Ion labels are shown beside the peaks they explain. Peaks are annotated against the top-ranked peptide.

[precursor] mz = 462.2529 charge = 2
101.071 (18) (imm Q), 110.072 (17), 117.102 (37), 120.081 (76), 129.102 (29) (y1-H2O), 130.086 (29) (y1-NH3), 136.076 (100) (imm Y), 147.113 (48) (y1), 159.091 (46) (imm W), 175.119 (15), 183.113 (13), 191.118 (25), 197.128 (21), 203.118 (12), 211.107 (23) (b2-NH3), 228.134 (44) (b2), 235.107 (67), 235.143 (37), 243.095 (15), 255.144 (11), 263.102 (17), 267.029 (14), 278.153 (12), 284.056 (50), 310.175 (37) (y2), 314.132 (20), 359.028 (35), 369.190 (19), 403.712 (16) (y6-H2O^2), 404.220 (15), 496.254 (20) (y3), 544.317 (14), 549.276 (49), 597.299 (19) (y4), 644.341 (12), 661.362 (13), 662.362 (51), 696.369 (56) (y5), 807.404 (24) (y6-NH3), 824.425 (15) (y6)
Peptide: VQVTWYK, probability 99%
Modifications: none
Calculated monoisotopic mass: 922.4913 Da
Precursor mass error: -0.0 ppm
Cleavages seen: 6 of 6
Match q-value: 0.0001
Precursor neutral mass: 922.491 Da
Residues the ladder does not order: none

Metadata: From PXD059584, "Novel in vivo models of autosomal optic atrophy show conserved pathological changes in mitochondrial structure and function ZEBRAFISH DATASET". The sample derives from Danio rerio. Sample conditions: material: larval heads. For digestion, trypsin was used. Note that the instrument was Q Exactive. Fragment peaks have been charge-reduced to 1+ wherever their charge could be determined.